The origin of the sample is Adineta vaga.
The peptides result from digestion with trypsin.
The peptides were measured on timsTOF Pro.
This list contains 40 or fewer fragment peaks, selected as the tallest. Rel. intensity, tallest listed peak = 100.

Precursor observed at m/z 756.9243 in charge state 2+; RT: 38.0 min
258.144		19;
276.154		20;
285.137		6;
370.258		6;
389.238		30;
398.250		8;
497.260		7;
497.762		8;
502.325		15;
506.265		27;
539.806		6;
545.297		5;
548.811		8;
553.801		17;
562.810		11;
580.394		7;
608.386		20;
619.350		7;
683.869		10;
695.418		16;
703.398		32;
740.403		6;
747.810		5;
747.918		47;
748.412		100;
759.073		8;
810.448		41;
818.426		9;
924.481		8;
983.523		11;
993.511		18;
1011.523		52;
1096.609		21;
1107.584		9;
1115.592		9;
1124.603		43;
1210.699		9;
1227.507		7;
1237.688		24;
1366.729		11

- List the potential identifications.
  QRIPLSDNSIIEK, probability 99%

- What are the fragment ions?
  276.15 is y2 | 389.24 is y3 | 502.33 is y4 | 703.40 is y6 | 818.43 is y7 | 1115.59 is y10 | 398.25 is b3 | 608.39 is b5 | 695.42 is b6 | 810.45 is b7 | 924.48 is b8 | 1011.52 is b9 | 506.27 is b9^2+ | 1124.60 is b10 | 562.81 is b10^2+ | 1237.69 is b11 | 619.35 is b11^2+ | 1366.73 is b12 | 683.87 is b12^2+ | 258.14 is y2-18 | 993.51 is b9-18 | 497.26 is b9-18^2+ | 1107.58 is b10-17 | 553.80 is b10-18^2+ | 370.26 is a3 | 580.39 is a5 | 983.52 is a9 | 1096.61 is a10 | 747.92 is precursor-18^2+ | 748.41 is precursor-17^2+ | 497.76 is b9-18^2+ iso1

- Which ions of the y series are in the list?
  y2, y3, y4, y6, y7 and y10.

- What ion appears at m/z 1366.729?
  m/z 1366.729 is due to b12, that is, the first 12 residues (QRIPLSDNSIIE), charge 1+.

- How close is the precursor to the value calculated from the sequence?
  The theoretical m/z is 756.9227, which gives an error of +2.2 ppm.